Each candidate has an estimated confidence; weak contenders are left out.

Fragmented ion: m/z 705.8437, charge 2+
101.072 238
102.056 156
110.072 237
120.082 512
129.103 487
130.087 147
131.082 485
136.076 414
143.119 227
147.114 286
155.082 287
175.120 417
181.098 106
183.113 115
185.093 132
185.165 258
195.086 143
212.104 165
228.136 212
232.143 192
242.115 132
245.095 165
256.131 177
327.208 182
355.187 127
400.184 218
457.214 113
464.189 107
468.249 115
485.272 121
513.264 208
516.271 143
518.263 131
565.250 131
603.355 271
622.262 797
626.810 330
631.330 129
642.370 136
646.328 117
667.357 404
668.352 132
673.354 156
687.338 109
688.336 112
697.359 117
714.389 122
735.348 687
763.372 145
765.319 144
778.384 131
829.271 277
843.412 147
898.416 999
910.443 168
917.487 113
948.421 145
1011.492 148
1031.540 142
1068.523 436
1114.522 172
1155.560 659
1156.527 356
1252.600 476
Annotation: {"898.416": "y7+", "622.262": "y5+", "735.348": "y6+", "1155.560": "y10+", "131.082": "a1+", "1252.600": "y11+", "1068.523": "y9+", "175.120": "y1+", "136.076": "imm(Y)", "626.810": "y11++", "400.184": "b4+", "228.136": "a2+", "513.264": "b5+", "256.131": "b2+", "102.056": "imm(E)", "1011.492": "y8+", "242.115": "internal PSG", "185.093": "internal PS", "518.263": "internal PSGLY", "565.250": "y4+", "485.272": "a5+", "464.189": "y3+"}
Candidate: [+57.0215]-TPSGLYLGTC[+57.0215]ER - 85%
Formula: C59H95N17O21S
Explained intensity: 49%
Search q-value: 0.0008
From protein: Basement membrane-specific heparan sulfate proteoglycan core protein (HSPG2, P98160)
Location: 1147-1158

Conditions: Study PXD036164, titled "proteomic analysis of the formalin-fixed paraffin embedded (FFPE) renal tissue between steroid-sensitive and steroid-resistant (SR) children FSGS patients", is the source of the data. This one is from Homo sapiens. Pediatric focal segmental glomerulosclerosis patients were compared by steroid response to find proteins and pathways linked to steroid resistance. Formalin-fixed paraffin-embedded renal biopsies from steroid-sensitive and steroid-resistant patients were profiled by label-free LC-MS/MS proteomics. Conditions of this sample: material: kidney biopsy, formalin-fixed paraffin-embedded; clinical group: focal segmental glomerulosclerosis (children). The enzyme used for digestion was trypsin. Instrument: Q Exactive HF; fragmentation: HCD.